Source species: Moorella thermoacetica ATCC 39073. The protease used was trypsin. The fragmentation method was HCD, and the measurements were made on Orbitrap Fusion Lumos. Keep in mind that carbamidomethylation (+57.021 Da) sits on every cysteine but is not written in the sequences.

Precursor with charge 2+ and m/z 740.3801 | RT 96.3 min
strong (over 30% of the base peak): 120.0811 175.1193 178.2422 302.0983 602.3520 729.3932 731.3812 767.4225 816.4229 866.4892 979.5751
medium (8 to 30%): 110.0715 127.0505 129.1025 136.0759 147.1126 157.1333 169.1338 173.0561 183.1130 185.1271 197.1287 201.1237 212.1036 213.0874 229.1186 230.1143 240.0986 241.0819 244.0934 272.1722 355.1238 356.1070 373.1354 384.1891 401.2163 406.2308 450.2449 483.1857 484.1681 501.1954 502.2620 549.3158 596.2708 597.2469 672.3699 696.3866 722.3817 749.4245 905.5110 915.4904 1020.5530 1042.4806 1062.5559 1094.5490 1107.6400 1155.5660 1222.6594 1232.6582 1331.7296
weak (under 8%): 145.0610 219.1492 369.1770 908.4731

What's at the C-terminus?
Arginine, symbol R.

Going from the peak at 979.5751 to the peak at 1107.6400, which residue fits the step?
The residue matching the gap of 128.0649 is glutamine (Q), residue mass 128.0586.

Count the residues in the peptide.
Its length is 12 residues.

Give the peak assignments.
120.0811 -> imm F, 175.1193 -> y1, 230.1143 -> a2, 240.0986 -> b2-H2O, 241.0819 -> b2-NH3, 244.0934 -> internal-DQ, 355.1238 -> b3-H2O, 356.1070 -> b3-NH3, 373.1354 -> b3, 450.2449 -> y3, 483.1857 -> b4-H2O, 484.1681 -> b4-NH3, 501.1954 -> b4, 549.3158 -> y4, 596.2708 -> b5-H2O, 597.2469 -> b5-NH3, 696.3866 -> y5, 731.3812 -> precursor-H2O^2+, 767.4225 -> y6, 866.4892 -> y7, 979.5751 -> y8, 1107.6400 -> y9, 1222.6594 -> y10

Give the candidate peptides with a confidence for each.
QEDQIVAFVFQR
Estimated confidence: 0.90
Runners-up: n/a
Further peaks fit a co-eluting peptide: LDMAGFNHVGIFVSGGLTPER, charge 3, m/z 739.71; its peaks: 229.1186 -> b2, 401.2163 -> y3, 502.2620 -> y4, 672.3699 -> y6, 729.3932 -> y7, 816.4229 -> y8, 915.4904 -> y9, 1042.4806 -> b10, 1062.5559 -> y10, 1155.5660 -> b11, 1232.6582 -> y12, 1331.7296 -> y13